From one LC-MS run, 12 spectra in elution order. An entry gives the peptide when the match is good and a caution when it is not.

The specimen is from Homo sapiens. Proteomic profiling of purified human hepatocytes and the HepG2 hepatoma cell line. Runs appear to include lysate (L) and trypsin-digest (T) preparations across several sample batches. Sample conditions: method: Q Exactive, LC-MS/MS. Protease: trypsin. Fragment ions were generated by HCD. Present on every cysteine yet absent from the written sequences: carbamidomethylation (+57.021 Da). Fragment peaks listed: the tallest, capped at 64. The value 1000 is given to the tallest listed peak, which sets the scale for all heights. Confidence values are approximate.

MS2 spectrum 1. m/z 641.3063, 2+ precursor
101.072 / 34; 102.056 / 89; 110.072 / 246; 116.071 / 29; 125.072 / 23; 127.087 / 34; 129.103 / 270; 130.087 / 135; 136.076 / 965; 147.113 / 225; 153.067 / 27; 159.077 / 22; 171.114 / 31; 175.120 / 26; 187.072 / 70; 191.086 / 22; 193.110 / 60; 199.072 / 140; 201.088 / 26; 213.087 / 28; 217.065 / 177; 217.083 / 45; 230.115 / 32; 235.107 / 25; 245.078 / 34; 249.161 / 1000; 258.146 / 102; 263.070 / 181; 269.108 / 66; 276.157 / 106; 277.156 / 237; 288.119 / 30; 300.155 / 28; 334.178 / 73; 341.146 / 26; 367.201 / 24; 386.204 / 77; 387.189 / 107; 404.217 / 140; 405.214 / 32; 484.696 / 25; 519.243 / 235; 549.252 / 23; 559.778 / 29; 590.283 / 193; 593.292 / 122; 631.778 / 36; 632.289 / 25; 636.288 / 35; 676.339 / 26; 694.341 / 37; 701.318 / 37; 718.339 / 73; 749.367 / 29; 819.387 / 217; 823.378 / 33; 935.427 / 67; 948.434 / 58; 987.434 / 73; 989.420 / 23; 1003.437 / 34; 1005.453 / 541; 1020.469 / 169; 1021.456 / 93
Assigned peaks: y1 = 147.113, y2 = 276.157, y3 = 404.217, y4 = 519.243, y5 = 590.283, y6 = 718.339, y7 = 819.387, y8 = 948.434, y9 = 1005.453, y10(2+) = 559.778, b2 = 277.156, b3 = 334.178, y1-H2O = 129.103, y1-NH3 = 130.087, y2-H2O = 258.146, y3-H2O = 386.204, y3-NH3 = 387.189, y6-NH3 = 701.318, y9-H2O = 987.434, b9-NH3 = 989.420, a2 = 249.161, internal GE-CO = 159.077, internal LG = 171.114, internal GE = 187.072, internal TQ = 230.115, internal GET = 288.119, internal LGE = 300.155, imm(Q) = 101.072, imm(E) = 102.056, imm(Y) = 136.076
Suggested sequence: YLGETQAN[Deamidated]QEK
Estimated probability: 99%
Other candidates: none close
Calculated mass: 1280.5885 Da

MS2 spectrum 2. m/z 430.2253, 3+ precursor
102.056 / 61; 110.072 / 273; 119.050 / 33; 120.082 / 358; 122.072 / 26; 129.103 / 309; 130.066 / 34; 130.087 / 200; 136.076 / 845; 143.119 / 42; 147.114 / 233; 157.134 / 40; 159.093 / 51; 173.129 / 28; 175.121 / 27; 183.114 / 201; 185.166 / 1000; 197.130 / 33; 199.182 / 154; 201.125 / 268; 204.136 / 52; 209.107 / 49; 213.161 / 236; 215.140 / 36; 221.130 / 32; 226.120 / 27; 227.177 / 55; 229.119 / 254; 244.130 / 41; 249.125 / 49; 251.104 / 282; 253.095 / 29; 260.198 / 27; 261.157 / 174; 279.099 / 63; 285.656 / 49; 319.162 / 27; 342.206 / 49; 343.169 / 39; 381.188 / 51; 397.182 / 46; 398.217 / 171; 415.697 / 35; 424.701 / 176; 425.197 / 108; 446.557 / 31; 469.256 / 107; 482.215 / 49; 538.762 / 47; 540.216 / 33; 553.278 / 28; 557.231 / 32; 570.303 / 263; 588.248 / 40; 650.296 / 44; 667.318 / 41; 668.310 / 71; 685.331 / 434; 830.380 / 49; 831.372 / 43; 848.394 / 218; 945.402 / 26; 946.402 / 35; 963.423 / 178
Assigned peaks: y1 = 147.114, y2 = 261.157, y3 = 398.217, y4 = 469.256, y5 = 570.303, y5(2+) = 285.656, y6 = 685.331, y6(2+) = 343.169, y7 = 848.394, y7(2+) = 424.701, y8 = 963.423, y8(2+) = 482.215, y9(2+) = 538.762, b2 = 213.161, y1-H2O = 129.103, y1-NH3 = 130.087, y2-NH3 = 244.130, y3-NH3 = 381.188, y5-NH3 = 553.278, y6-H2O = 667.318, y6-NH3 = 668.310, y7-H2O = 830.380, y7-NH3 = 831.372, y7-H2O(2+) = 415.697, y8-NH3 = 946.402, a2 = 185.166, internal IL-CO = 199.182, internal LD-CO = 201.125, internal IL = 227.177, internal LD = 229.119, internal DY-CO = 251.104, internal DY = 279.099, internal ILD = 342.206, imm(H) = 110.072, imm(Y) = 136.076
Suggested sequence: VILDYN[Deamidated]TAHNK
Estimated probability: 99%
Other candidates: none close
Calculated mass: 1287.6459 Da

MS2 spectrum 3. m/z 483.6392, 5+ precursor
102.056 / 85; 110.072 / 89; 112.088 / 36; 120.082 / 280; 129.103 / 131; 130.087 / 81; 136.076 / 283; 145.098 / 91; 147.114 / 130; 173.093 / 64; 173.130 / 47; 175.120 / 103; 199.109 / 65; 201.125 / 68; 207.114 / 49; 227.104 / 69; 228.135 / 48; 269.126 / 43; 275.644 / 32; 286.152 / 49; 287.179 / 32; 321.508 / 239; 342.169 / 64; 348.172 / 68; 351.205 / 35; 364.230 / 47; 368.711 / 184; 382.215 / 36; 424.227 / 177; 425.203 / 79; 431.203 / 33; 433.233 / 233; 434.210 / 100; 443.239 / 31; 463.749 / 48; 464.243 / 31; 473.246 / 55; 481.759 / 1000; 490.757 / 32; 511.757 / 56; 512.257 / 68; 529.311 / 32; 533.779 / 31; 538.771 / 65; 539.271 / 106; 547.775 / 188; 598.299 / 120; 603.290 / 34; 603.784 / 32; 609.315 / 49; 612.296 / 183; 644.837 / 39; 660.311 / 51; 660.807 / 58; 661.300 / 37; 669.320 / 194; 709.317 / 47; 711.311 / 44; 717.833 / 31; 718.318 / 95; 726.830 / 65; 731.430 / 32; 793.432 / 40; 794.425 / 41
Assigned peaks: y1 = 175.120, y4(2+) = 287.179, y5(2+) = 368.711, y6(2+) = 433.233, y7(2+) = 481.759, y7(3+) = 321.508, y8(2+) = 539.271, y11(2+) = 717.833, b2 = 286.152, b5 = 711.311, b6(2+) = 434.210, b7(2+) = 490.757, b8(2+) = 547.775, b9(2+) = 612.296, b10(2+) = 669.320, b11(2+) = 726.830, y3-NH3 = 443.239, y6-H2O(2+) = 424.227, y7-NH3(2+) = 473.246, y11-NH3(2+) = 709.317, b2-NH3 = 269.126, b3-H2O = 431.203, b6-H2O(2+) = 425.203, b8-H2O(2+) = 538.771, b9-H2O(2+) = 603.290, b9-NH3(2+) = 603.784, b10-H2O(2+) = 660.311, b11-NH3(2+) = 718.318, a1 = 102.056, internal PE-CO = 199.109, internal PE = 227.104, internal IN = 228.135, imm(R-NH3) = 112.088, imm(F) = 120.082, imm(Y) = 136.076, b10-H2O(2+) 13C = 660.807
Suggested sequence: ERYFDRINENDPEYIRER
Estimated probability: 99%
Other candidates: none close
Calculated mass: 2413.1411 Da

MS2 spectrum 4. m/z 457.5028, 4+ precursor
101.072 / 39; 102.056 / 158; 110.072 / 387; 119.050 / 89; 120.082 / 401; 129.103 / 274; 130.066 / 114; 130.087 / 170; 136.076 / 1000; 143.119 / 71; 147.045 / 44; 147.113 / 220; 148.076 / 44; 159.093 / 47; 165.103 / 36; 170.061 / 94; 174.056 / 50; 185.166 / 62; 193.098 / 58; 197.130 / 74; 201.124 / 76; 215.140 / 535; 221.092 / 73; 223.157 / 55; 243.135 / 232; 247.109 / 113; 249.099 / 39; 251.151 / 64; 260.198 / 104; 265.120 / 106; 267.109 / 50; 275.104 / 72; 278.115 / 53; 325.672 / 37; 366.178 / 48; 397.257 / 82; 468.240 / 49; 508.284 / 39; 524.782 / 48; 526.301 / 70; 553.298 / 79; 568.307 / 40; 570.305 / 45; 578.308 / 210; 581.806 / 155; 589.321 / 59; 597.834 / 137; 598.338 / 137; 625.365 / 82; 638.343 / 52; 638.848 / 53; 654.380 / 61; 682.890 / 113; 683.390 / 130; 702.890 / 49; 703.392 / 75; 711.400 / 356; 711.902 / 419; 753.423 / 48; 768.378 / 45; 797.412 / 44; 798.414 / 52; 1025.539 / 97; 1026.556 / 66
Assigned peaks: y1 = 147.113, y2 = 260.198, y3 = 397.257, y4 = 526.301, y5 = 625.365, y6 = 753.423, y10(2+) = 597.834, y11(2+) = 654.380, y12(2+) = 682.890, y13(2+) = 711.400, b2 = 243.135, y1-H2O = 129.103, y1-NH3 = 130.087, y4-H2O = 508.284, y10-NH3(2+) = 589.321, y13-NH3(2+) = 702.890, a2 = 215.140, internal YG-CO = 193.098, internal YG = 221.092, internal HI-CO = 223.157, internal EH-H2O = 249.099, internal HI = 251.151, internal EH = 267.109, internal YGG = 278.115, internal VEH = 366.178, imm(Q) = 101.072, imm(E) = 102.056, imm(H) = 110.072, imm(Y) = 136.076, y10(2+) 13C = 598.338, y12(2+) 13C = 683.390, y13-NH3(2+) 13C = 703.392, y13(2+) 13C = 711.902
Suggested sequence: LEYGGLGREVQVEHIK
Estimated probability: 99%
Other candidates: none close
Calculated mass: 1825.9686 Da

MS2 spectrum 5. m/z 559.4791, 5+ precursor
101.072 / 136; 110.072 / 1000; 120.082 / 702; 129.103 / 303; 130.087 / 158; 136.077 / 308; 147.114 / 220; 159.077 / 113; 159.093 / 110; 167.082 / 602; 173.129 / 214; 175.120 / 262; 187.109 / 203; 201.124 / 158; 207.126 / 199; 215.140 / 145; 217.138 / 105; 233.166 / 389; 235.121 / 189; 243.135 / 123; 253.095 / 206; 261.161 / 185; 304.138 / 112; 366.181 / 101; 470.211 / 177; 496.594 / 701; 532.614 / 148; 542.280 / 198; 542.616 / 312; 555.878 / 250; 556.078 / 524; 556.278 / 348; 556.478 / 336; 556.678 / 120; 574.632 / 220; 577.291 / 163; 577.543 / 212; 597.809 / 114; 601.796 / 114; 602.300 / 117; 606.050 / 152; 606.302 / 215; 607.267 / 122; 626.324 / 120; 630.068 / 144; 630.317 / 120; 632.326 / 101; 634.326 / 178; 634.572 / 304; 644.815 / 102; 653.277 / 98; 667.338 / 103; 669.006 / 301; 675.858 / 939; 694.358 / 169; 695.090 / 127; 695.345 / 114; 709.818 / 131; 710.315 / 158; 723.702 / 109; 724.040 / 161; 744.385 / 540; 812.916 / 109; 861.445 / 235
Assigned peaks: y1 = 175.120, y9(2+) = 597.809, y11(2+) = 675.858, y12(2+) = 744.385, y12(3+) = 496.594, y13(2+) = 812.916, y13(3+) = 542.280, y14(2+) = 861.445, y14(3+) = 574.632, y18(3+) = 723.702, y11-NH3(2+) = 667.338, b4-H2O = 470.211, b5-H2O = 607.267, b5-H2O(2+) = 304.138, a1 = 101.072, parent-H2O(5+) = 555.878, parent-NH3(5+) = 556.078, internal PH-CO = 207.126, internal EL-CO = 215.140, internal PH = 235.121, internal EL = 243.135, internal DH = 253.095, internal LDH = 366.181, imm(H) = 110.072, imm(F) = 120.082, imm(Y) = 136.077, y13(3+) 13C = 542.616, parent-NH3(5+) 13C = 556.278, parent-NH3(5+) 13C2 = 556.478, parent-NH3(5+) 13C3 = 556.678, y18(3+) 13C = 724.040
Suggested sequence: QMLDHFQATPHHGVYSREEELLR
Estimated probability: 90%
Other candidates: none close
Calculated mass: 2792.3453 Da

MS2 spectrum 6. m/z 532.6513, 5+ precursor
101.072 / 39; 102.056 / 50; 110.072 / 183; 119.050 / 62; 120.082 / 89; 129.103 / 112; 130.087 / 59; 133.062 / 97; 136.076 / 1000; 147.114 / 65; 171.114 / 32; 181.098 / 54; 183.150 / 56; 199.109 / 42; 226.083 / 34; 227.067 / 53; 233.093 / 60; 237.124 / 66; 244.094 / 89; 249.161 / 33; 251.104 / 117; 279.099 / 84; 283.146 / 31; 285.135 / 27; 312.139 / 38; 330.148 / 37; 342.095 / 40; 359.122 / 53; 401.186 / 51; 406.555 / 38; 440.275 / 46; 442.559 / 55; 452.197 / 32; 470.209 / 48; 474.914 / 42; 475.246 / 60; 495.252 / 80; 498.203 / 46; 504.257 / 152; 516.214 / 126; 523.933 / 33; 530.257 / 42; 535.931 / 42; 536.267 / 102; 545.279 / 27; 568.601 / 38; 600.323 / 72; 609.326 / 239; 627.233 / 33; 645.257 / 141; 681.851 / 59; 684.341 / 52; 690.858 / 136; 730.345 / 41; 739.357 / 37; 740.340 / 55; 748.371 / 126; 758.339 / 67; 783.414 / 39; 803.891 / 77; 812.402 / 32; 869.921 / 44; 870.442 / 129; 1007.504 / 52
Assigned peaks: y1 = 147.114, y3 = 440.275, y5 = 684.341, y6 = 783.414, y7 = 870.442, y8 = 1007.504, y8(2+) = 504.257, y10(2+) = 609.326, y10(3+) = 406.555, y11(2+) = 690.858, y12(2+) = 748.371, y13(2+) = 812.402, y14(2+) = 869.921, b2 = 199.109, b3 = 330.148, b4 = 401.186, b5 = 516.214, b6 = 645.257, b7 = 758.339, y1-H2O = 129.103, y1-NH3 = 130.087, y8-H2O(2+) = 495.252, y10-H2O(2+) = 600.323, y11-H2O(2+) = 681.851, y13-NH3(2+) = 803.891, b2-H2O = 181.098, b3-H2O = 312.139, b5-H2O = 498.203, a2 = 171.114, a7 = 730.345, internal N[Deamidated]Q = 244.094, internal YN[Deamidated]-CO = 251.104, internal YN[Deamidated] = 279.099, internal N[Deamidated]QD = 359.122, imm(Q) = 101.072, imm(E) = 102.056, imm(H) = 110.072, imm(Y) = 136.076
Suggested sequence: PTMADELYN[Deamidated]QDYPIHSVEDRHK
Estimated probability: 90%
Other candidates: PTMADELYNQ[Deamidated]DYPIHSVEDRHK (10%)
Calculated mass: 2658.2020 Da

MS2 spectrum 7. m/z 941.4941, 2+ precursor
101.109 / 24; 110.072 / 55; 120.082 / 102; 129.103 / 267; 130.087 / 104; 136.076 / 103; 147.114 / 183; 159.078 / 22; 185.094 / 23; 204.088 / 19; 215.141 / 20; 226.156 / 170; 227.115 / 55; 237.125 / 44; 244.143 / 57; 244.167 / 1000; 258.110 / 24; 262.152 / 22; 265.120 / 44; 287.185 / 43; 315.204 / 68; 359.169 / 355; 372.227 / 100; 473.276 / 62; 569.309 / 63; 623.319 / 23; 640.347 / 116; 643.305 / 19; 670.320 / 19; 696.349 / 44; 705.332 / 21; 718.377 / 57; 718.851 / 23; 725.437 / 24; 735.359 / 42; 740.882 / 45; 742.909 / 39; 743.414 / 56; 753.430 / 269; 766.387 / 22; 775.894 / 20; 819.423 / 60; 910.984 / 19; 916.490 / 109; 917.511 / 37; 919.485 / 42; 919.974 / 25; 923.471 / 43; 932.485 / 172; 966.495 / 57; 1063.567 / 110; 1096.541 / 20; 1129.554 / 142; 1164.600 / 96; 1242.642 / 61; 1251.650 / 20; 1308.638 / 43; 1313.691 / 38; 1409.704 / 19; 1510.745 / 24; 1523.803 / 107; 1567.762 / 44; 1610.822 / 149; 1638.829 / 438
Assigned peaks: y1 = 147.114, y2 = 244.167, y3 = 315.204, y4 = 372.227, y5 = 473.276, y8 = 718.377, y9 = 819.423, y10 = 966.495, y11 = 1129.554, y12 = 1242.642, y13 = 1313.691, y15 = 1523.803, b2 = 244.143, b3 = 359.169, b5 = 569.309, b6 = 640.347, b7 = 753.430, b8 = 916.490, b9 = 1063.567, b10 = 1164.600, b11 = 1251.650, b12 = 1308.638, b13 = 1409.704, b14 = 1510.745, b15 = 1567.762, b16 = 1638.829, y1-H2O = 129.103, y1-NH3 = 130.087, y2-H2O = 226.156, b2-NH3 = 227.115, b6-NH3 = 623.319, b13-H2O(2+) = 696.349, b15-NH3(2+) = 775.894, a7 = 725.437, a16 = 1610.822, parent-H2O(2+) = 932.485, internal GT = 159.078, imm(K) = 101.109, imm(F) = 120.082, imm(Y) = 136.076
Suggested sequence: SRDPLAIYFTSGTTGAPK
Estimated probability: 99%
Other candidates: none close
Calculated mass: 1880.9632 Da

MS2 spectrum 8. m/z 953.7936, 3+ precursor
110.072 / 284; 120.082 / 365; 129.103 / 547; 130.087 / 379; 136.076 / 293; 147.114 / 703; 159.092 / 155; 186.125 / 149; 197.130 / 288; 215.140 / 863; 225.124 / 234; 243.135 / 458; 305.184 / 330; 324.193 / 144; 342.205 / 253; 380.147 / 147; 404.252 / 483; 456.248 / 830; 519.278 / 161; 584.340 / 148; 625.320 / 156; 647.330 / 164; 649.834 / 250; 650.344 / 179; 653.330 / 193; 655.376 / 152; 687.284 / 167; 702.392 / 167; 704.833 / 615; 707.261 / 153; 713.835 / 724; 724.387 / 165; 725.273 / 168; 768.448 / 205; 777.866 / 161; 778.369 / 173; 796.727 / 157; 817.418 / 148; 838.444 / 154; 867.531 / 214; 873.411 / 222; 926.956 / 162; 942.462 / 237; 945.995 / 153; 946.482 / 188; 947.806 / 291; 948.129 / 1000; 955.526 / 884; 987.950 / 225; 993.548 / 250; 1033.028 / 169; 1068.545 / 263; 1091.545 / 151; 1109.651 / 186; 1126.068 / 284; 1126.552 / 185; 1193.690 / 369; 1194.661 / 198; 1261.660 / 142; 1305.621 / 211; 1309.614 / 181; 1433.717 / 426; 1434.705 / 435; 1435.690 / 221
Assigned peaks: y1 = 147.114, y3 = 305.184, y4 = 404.252, y5 = 519.278, y6 = 647.330, y12(2+) = 653.330, y14 = 1433.717, b2 = 243.135, b6 = 725.273, b12(2+) = 713.835, b14(2+) = 777.866, y1-H2O = 129.103, y1-NH3 = 130.087, b2-H2O = 225.124, b6-H2O = 707.261, b12-H2O(2+) = 704.833, a2 = 215.140, parent-NH3(3+) = 948.129, imm(H) = 110.072, imm(F) = 120.082, b14(2+) 13C = 778.369
Suggested sequence: EIDDHDAVLRFN[Deamidated]GAPTANFQQDVGTK
Estimated probability: 90%
Other candidates: none close
Calculated mass: 2858.3471 Da

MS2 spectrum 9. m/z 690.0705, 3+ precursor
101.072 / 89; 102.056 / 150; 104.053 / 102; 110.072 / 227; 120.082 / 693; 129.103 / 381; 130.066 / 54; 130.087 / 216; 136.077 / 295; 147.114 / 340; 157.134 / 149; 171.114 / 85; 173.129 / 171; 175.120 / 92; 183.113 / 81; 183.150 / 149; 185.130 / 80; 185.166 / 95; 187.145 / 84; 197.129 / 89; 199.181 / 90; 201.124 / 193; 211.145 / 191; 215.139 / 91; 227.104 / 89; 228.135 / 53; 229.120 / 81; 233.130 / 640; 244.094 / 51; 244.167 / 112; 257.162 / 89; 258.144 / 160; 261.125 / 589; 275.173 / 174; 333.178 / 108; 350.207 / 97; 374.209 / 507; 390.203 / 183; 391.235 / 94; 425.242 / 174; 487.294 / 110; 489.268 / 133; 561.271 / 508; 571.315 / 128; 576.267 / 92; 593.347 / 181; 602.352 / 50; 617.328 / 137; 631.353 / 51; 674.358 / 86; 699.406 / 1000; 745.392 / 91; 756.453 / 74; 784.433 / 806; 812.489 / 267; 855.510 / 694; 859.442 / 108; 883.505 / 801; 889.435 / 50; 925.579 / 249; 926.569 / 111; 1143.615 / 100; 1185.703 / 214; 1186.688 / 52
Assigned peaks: y1 = 147.114, y2 = 275.173, y3 = 390.203, y4 = 489.268, y5 = 602.352, y6 = 699.406, y6(2+) = 350.207, y7 = 812.489, y8 = 925.579, y10 = 1185.703, y10(2+) = 593.347, b5 = 571.315, b8 = 784.433, b9 = 883.505, b11 = 1143.615, y1-H2O = 129.103, y1-NH3 = 130.087, y2-H2O = 257.162, y2-NH3 = 258.144, a9 = 855.510, internal IA-CO = 157.134, internal LP-CO = 183.150, internal IA = 185.130, internal VP = 197.129, internal EV-CO = 201.124, internal LP = 211.145, internal EV = 229.120, internal PY-CO = 233.130, internal N[Deamidated]Q = 244.094, internal PY = 261.125, internal PYL = 374.209, internal PLVN[Deamidated] = 425.242, internal PYLL = 487.294, imm(Q) = 101.072, imm(E) = 102.056, imm(Y) = 136.077
Suggested sequence: TRIAEVGGVPYLLPLVN[Deamidated]QK
Estimated probability: 98%
Other candidates: none close
Calculated mass: 2067.1728 Da

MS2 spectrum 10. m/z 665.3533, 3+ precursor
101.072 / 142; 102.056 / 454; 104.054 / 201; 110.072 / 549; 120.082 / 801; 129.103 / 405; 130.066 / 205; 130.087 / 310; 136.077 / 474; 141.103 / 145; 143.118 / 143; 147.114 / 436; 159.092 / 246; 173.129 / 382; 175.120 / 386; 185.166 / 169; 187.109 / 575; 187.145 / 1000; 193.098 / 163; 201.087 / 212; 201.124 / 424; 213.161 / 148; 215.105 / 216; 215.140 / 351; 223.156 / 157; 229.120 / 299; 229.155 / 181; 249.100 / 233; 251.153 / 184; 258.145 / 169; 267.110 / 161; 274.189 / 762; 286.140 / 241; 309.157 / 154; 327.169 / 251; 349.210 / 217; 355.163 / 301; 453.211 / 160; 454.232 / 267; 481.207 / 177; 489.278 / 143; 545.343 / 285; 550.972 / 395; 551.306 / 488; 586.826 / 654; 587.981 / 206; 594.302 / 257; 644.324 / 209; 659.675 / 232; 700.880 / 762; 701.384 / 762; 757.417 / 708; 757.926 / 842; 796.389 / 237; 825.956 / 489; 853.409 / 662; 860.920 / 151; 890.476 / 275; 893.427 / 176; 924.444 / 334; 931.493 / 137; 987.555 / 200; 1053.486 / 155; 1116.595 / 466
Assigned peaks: y1 = 175.120, y2 = 274.189, y10(2+) = 586.826, y12(2+) = 700.880, y13(2+) = 757.417, y14(2+) = 825.956, y14(3+) = 550.972, y15(2+) = 890.476, b2 = 215.105, b4 = 481.207, b5 = 594.302, b15(2+) = 860.920, y16-NH3(2+) = 931.493, a2 = 187.109, a4 = 453.211, parent-NH3(3+) = 659.675, imm(E) = 102.056, imm(H) = 110.072, y14(3+) 13C = 551.306, y12(2+) 13C = 701.384, y13(2+) 13C = 757.926
Suggested sequence: N[Deamidated]VEHIIDSLRNEGIEVR
Estimated probability: 99%
Other candidates: none close
Calculated mass: 1993.0229 Da

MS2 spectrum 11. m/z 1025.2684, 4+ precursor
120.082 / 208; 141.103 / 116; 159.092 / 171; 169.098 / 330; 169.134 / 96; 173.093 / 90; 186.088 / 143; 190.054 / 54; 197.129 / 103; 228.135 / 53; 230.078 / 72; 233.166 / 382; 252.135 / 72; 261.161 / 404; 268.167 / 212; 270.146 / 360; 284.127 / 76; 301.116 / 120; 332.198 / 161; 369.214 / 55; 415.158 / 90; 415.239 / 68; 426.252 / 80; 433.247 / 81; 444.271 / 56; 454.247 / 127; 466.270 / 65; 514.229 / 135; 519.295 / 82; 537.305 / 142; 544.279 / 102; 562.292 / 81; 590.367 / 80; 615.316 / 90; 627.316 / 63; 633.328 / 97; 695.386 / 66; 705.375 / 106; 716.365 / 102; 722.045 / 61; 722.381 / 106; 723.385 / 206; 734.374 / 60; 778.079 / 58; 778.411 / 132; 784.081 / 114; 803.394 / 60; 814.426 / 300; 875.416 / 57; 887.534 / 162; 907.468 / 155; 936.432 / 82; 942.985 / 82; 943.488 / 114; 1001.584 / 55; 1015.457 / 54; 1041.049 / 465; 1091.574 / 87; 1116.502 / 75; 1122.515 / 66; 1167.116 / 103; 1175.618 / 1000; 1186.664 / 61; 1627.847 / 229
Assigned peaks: y5 = 590.367, y8 = 887.534, y8(2+) = 444.271, y9 = 1001.584, y11 = 1186.664, y13(2+) = 722.381, y15 = 1627.847, y15(2+) = 814.426, y16(2+) = 907.468, y17(2+) = 942.985, y19(2+) = 1041.049, y20(2+) = 1091.574, y22(2+) = 1175.618, y22(3+) = 784.081, b2 = 261.161, b3 = 332.198, b4 = 433.247, b5 = 562.292, b6 = 633.328, b7 = 734.374, b9 = 936.432, b10 = 1122.515, b4-H2O = 415.239, b5-H2O = 544.279, b6-H2O = 615.316, b7-H2O = 716.365, b8-H2O = 803.394, a2 = 233.166, internal PA-CO = 141.103, internal PA = 169.098, internal VP-CO = 169.134, internal AT = 173.093, internal NA = 186.088, internal VP = 197.129, internal LN = 228.135, internal N[Deamidated]N = 230.078, internal PAT-H2O = 252.135, internal VPA = 268.167, internal PAT = 270.146, internal NAN[Deamidated] = 301.116, internal VPAT = 369.214, internal NAN[Deamidated]N = 415.158, internal PVAW = 454.247, internal PATPV = 466.270, internal PATPVA = 537.305, imm(F) = 120.082, imm(W) = 159.092, y17(2+) 13C = 943.488
Suggested sequence: LFATEATSDWLNAN[Deamidated]NVPATPVAWPSQEGQNPSLSSIRK
Estimated probability: 35%
Other candidates: LFATEATSDWLN[Deamidated]ANNVPATPVAWPSQEGQNPSLSSIRK (30%); LFATEATSDWLNANN[Deamidated]VPATPVAWPSQEGQNPSLSSIRK (30%)

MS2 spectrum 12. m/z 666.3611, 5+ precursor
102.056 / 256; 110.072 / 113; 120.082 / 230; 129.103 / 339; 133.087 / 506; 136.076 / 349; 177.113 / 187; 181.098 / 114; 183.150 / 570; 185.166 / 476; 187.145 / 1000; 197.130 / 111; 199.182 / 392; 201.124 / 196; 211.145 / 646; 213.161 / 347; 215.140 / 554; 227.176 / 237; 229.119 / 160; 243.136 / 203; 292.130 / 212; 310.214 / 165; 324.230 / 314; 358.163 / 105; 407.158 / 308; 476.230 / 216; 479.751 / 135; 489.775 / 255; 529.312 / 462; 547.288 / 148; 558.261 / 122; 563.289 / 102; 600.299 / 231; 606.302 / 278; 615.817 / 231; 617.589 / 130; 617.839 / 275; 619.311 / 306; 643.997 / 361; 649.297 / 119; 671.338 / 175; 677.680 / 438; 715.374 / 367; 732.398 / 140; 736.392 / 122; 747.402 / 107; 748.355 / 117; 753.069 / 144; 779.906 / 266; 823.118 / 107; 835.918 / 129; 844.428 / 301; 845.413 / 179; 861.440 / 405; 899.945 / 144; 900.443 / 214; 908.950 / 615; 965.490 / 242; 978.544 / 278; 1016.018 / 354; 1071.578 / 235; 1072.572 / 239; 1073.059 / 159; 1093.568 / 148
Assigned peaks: y4 = 529.312, y8 = 978.544, y8(2+) = 489.775, y9 = 1093.568, y9(2+) = 547.288, y10(2+) = 615.817, y12(2+) = 736.392, y13(2+) = 779.906, y14(2+) = 844.428, y14(3+) = 563.289, y15(2+) = 908.950, y15(3+) = 606.302, y16(2+) = 965.490, y16(3+) = 643.997, y17(2+) = 1016.018, y17(3+) = 677.680, y18(3+) = 715.374, y19(3+) = 753.069, y21(3+) = 823.118, b2 = 213.161, b5 = 619.311, b6 = 732.398, b7 = 861.440, b9 = 1071.578, y1-H2O = 129.103, y11-NH3(2+) = 671.338, y14-NH3(2+) = 835.918, y15-H2O(2+) = 899.945, y15-NH3(2+) = 900.443, a2 = 185.166, internal PL-CO = 183.150, internal LT-CO = 187.145, internal LT-H2O = 197.130, internal LI-CO = 199.182, internal SI = 201.124, internal PL = 211.145, internal LT = 215.140, internal LI = 227.176, internal DL = 229.119, internal LE = 243.136, internal YQ = 292.130, internal PLI = 324.230, internal DLE = 358.163, internal YQD = 407.158, imm(E) = 102.056, imm(H) = 110.072, imm(F) = 120.082, imm(Y) = 136.076, b9 13C = 1072.572
Suggested sequence: IVYQDLEPLILTIEESIQHN[Deamidated]SSFKPERK
Estimated probability: 99%
Other candidates: none close
Calculated mass: 3326.7398 Da